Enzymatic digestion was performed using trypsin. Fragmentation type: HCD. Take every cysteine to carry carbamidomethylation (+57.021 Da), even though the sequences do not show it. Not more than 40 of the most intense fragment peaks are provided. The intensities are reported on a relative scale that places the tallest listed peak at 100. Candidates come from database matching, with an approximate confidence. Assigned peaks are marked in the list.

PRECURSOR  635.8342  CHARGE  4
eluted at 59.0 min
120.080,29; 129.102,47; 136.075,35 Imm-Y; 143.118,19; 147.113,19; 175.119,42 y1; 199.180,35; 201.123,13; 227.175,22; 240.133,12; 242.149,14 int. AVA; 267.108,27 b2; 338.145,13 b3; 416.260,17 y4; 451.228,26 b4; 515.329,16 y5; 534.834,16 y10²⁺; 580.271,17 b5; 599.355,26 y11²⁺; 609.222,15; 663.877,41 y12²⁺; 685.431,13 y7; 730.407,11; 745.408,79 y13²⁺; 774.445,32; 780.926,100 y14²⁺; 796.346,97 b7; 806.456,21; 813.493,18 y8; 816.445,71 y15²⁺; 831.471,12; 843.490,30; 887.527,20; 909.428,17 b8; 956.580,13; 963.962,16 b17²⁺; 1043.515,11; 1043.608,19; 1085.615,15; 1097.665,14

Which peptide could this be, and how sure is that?
HEAIETDIAAYEERVQAVVAVAR
Estimated confidence: high, 99%

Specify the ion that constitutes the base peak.
The peak at m/z 780.926 is the ion y14²⁺, which here means the last 14 residues (AYEERVQAVVAVAR), charge 2+.

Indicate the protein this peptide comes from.
Spectrin beta chain, non-erythrocytic 1 (SPTBN1, Q01082), residues 464 to 486.

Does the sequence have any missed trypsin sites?
Missed cleavage count: 1; located after R14.